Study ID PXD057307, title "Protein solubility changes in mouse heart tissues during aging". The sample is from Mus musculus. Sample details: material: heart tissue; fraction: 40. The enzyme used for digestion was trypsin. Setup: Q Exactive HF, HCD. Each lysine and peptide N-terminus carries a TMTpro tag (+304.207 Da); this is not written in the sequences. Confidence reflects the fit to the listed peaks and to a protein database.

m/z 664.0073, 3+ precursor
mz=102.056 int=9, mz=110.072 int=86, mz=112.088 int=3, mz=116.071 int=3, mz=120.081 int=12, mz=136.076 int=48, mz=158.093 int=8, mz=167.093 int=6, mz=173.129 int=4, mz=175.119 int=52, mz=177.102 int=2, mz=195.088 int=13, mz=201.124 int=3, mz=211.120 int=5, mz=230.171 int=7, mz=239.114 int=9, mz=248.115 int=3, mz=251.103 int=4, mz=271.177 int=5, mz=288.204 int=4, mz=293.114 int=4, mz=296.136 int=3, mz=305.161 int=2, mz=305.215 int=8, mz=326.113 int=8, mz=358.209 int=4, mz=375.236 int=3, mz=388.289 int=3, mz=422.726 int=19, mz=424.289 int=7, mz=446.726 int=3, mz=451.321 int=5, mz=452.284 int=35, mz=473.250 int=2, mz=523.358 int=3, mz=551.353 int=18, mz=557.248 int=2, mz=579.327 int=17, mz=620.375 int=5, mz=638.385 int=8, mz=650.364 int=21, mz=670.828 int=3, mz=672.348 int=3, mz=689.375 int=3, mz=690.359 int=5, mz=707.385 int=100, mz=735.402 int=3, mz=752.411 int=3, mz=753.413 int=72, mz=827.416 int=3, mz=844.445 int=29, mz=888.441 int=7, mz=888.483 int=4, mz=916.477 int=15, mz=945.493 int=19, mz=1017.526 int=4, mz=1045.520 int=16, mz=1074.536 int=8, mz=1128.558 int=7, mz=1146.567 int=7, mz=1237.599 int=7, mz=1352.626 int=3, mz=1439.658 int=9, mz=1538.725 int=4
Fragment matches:
175.119 → y1 +R
288.204 → y2 +I
375.236 → y3 +S
579.327 → y5 +GF
650.364 → y6 +A
707.385 → y7 +G
844.445 → y8 +H
422.726 → y8++
945.493 → y9 +T
473.250 → y9++
1074.536 → y10 +E
1237.599 → y11 +Y
1352.626 → y12 +D
1439.658 → y13 +S
1538.725 → y14 +V
452.284 → b1 +F
551.353 → b2 +V
638.385 → b3 +S
753.413 → b4 +D
916.477 → b5 +Y
1045.520 → b6 +E
1146.567 → b7 +T
670.828 → b9++ +HG
158.093 → y1-NH3
271.177 → y2-NH3
358.209 → y3-NH3
689.375 → y7-H2O
690.359 → y7-NH3
827.416 → y8-NH3
620.375 → b3-H2O
735.402 → b4-H2O
1128.558 → b7-H2O
424.289 → a1
523.358 → a2
888.483 → a5
1017.526 → a6
167.093 → int(HG-CO)
173.129 → int(SI-CO)
195.088 → int(HG)
201.124 → int(SI)
211.120 → int(TH-CO)
239.114 → int(TH)
293.114 → int(YE)
296.136 → int(THG)
102.056 → E immonium
110.072 → H immonium
112.088 → R-NH3 immonium
120.081 → F immonium
136.076 → Y immonium
305.215 → tag ion
Proposed peptides:
#1 FVSDYETHGAGFSIR (confident)
Formula: C84[13C]7H133N21[15N]2O27
Precursor error: +4.2 ppm
Intensity explained: 93%
Protein match: Neuropilin-1 (Nrp1, P97333)
Position in protein: 123-137
Precursor neutral mass: 1989.000 Da
Order taken from the database: G11-F12